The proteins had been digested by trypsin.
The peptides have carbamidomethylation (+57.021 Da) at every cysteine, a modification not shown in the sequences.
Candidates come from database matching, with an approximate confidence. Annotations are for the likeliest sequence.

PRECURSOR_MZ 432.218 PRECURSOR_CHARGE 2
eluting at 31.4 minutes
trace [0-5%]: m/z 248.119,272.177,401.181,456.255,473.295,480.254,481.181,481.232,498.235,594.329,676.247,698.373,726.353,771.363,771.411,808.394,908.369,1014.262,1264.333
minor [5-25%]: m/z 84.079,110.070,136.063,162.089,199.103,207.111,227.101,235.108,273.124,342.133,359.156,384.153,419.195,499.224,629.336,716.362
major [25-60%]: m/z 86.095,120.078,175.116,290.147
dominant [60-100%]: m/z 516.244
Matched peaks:
175.116  y1
290.147  y2
419.195  y3
516.244  y4
629.336  y5
716.362  y6
235.108  b2
273.124  y2-NH3
401.181  y3-H2O
498.235  y4-H2O
499.224  y4-NH3
698.373  y6-H2O
207.111  a2
227.101  int PE
342.133  int PED
86.095  immonium L/I
120.078  immonium F
Candidate: FSIPEDR
Estimated confidence: high
Runners-up: none
PTMs: none; Measured neutral mass: 862.421 Da; Stretches of unproven order: none